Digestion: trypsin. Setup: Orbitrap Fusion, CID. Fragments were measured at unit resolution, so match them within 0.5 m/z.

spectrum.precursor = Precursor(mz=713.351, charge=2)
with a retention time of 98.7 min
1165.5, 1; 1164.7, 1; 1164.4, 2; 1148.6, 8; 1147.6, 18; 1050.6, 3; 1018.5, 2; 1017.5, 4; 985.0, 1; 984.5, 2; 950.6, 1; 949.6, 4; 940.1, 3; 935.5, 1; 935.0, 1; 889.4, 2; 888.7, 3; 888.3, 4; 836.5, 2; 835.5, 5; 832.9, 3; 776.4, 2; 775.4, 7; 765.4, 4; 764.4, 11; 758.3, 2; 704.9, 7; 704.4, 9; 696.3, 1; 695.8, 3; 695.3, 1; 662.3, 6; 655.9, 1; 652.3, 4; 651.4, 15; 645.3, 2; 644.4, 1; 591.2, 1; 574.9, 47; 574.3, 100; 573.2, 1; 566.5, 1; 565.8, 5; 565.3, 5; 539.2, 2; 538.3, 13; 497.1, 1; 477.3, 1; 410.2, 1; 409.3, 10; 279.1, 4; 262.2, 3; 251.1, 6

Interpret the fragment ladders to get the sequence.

Precursor m/z 713.351, charge 2+, neutral mass 1424.687 Da.

y-ion series, C-terminus onward, starting at 19.018 (water plus a proton):
y2 262.2: +243.2 = a gap (could be D + K/Q, or E + N, or G + W, or R + S, in either order)
y4 538.3: +276.1 = a gap (could be E + F, or E + M(+15.99), or L/I + Y, in either order)
y5 651.4: +113.1 = L/I
y6 764.4: +113.0 = L/I
y7 835.5: +71.1 = A
y8 949.6: +114.1 = N
y9 1050.6: +101.0 = T
y10 1147.6: +97.0 = P
The whole peptide (MH+) lies 278.1 above the last y ion, matching a gap (could be D + Y, or F + M, or M + M(+15.99), in either order)

Reading the b ions from the N-terminus, with a proton (1.007) as the start:
b2 279.1: +278.1 = a gap (could be D + Y, or F + M, or M + M(+15.99), in either order)
b? 662.3: +383.2 = a gap of unknown composition
b? 775.4: +113.1 = L/I
b? 888.3: +112.9 = L/I
b? 1017.5: +129.2 = E
Remainder from the last b ion to MH+ minus water: 390.2 = a gap of unknown composition

From b 1017.5, y 262.2 and the neutral mass: 147.0 = F

Sequence with mass gaps: (278.1 Da)PTNALLEF(243.2 Da). Read L as L or I.

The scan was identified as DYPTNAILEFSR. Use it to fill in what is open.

DY accounts for the 278.1 gap (calc. 278.090).
SR accounts for the 243.2 gap (calc. 243.133).
Peptide mass: 1424.694 Da (calculated).

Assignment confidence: 0.99
Assignments:
m/z 251.1: a2
m/z 262.2: y2
m/z 279.1: b2
m/z 409.3: y3 or y7-18(2+)
m/z 538.3: y4
m/z 539.2: y4 isotope
m/z 565.3: y10-18(2+)
m/z 574.3: y10(2+)
m/z 645.3: b6-17
m/z 651.4: y5
m/z 652.3: y5 isotope
m/z 662.3: b6
m/z 704.4: precursor-18(2+)
m/z 758.3: b7-17
m/z 764.4: y6
m/z 765.4: y6 isotope
m/z 775.4: b7
m/z 776.4: b7 isotope
m/z 835.5: y7
m/z 836.5: y7 isotope
m/z 888.3: b8
m/z 949.6: y8
m/z 950.6: y8 isotope
m/z 1017.5: b9
m/z 1018.5: b9 isotope
m/z 1050.6: y9
m/z 1147.6: y10
m/z 1148.6: y10 isotope